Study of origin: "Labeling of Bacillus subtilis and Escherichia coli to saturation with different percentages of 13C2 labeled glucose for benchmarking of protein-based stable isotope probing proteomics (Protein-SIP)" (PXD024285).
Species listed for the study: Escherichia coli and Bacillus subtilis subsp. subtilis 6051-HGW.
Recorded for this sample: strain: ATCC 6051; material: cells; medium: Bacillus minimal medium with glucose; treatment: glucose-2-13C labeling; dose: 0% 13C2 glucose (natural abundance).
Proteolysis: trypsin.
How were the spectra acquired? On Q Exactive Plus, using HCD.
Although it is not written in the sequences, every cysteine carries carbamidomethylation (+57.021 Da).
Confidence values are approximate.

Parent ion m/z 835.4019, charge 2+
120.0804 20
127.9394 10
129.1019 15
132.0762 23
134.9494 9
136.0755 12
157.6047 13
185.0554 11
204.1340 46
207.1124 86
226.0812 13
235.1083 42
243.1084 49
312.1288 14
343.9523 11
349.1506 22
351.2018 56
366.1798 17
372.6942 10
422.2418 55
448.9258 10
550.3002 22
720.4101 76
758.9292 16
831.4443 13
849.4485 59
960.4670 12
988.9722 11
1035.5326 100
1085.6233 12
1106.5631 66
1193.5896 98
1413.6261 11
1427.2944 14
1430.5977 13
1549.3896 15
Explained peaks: 204.1340: y2 +GK; 351.2018: y3 +F; 422.2418: y4 +A; 550.3002: y5 +Q; 720.4101: y7 +GI; 849.4485: y8 +E; 1035.5326: y9 +W; 1106.5631: y10 +A; 1193.5896: y11 +S; 235.1083: b2 +SF; 349.1506: b3 +N; 129.1019: y1-H2O; 831.4443: y8-H2O; 207.1124: a2; 243.1084: internal-NQ; 120.0804: F immonium
ID: SFNQSAWEGIQAFGK 99%
Elemental formula: C76H108N20O23
Intensity explained: 76%
Bonds covered: 11 of 14
Protein match: ABC transporter guanosine-binding protein NupN (nupN, O05252)
Taxon: Bacillus subtilis
Neutral mass: 1668.789 Da
Order not fixed by the main ion series: S1-F2, G9-I10, G14-K15